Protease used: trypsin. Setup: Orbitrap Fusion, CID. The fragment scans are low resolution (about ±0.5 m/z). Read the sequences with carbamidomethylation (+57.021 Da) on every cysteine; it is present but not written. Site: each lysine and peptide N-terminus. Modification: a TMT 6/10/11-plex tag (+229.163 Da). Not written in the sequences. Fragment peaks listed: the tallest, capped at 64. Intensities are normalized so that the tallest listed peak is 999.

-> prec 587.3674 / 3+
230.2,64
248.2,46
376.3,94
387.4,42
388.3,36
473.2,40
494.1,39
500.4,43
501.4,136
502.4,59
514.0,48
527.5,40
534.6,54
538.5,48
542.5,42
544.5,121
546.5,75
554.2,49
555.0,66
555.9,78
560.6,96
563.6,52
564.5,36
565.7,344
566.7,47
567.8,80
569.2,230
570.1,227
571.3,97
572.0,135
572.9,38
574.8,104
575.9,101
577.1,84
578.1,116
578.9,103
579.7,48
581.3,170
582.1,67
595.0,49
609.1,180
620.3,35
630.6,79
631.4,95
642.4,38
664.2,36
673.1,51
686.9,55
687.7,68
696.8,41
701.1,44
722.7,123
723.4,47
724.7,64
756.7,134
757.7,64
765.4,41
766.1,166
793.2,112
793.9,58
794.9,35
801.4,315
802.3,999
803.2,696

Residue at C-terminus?
K (lysine).

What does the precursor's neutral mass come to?
Multiplying (m/z − 1.00728) by 3 gives a neutral mass of 1759.080 Da.

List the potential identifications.
  SALSPSKSPAK, confident

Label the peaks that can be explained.
m/z 376.3: y1
m/z 501.4: b3
m/z 502.4: b3 isotope
m/z 538.5: y6 2+
m/z 544.5: y3
m/z 565.7: b7 2+
m/z 578.1: y7-H2O 2+
m/z 609.1: b8 2+
m/z 631.4: y4
m/z 722.7: y10 2+